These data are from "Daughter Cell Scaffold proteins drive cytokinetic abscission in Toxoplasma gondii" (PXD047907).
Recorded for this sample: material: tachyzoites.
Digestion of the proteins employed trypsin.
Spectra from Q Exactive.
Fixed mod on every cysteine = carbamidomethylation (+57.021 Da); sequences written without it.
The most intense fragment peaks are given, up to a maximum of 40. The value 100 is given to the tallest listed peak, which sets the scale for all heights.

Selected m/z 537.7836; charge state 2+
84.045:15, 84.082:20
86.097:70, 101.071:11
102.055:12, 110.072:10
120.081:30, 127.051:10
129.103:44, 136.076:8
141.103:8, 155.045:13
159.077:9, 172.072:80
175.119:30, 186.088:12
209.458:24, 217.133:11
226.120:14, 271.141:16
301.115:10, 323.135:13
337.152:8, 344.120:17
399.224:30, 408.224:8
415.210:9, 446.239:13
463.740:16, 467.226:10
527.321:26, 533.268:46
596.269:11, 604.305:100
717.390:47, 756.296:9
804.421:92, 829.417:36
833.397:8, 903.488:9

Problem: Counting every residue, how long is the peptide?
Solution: It contains 11 residues.

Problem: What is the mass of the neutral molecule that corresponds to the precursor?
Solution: Using (m/z − 1.00728) × 2, the mass is 1073.553 Da.

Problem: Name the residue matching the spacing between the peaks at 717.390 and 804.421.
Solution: Spacing 87.031 -> serine (S), residue mass 87.032.

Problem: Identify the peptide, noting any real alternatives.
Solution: GNVSLASAAER 0.99

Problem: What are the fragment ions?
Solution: 175.119: y1; 446.239: y4; 533.268: y5; 604.305: y6; 717.390: y7; 804.421: y8; 903.488: y9; 172.072: b2; 271.141: b3; 155.045: b2-NH3; 159.077: int. AS; 84.045: imm. E-H2O; 86.097: imm. L/I; 102.055: imm. E

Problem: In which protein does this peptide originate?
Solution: Mu1 adaptin (TGGT1_289770, A0A125YND3), residues 24 to 34.

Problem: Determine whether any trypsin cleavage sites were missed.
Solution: None present.

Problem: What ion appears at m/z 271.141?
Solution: That peak, m/z 271.141, is b3: the first 3 residues (GNV), charge 1+.

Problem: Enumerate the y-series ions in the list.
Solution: y1, y4, y5, y6, y7, y8 and y9.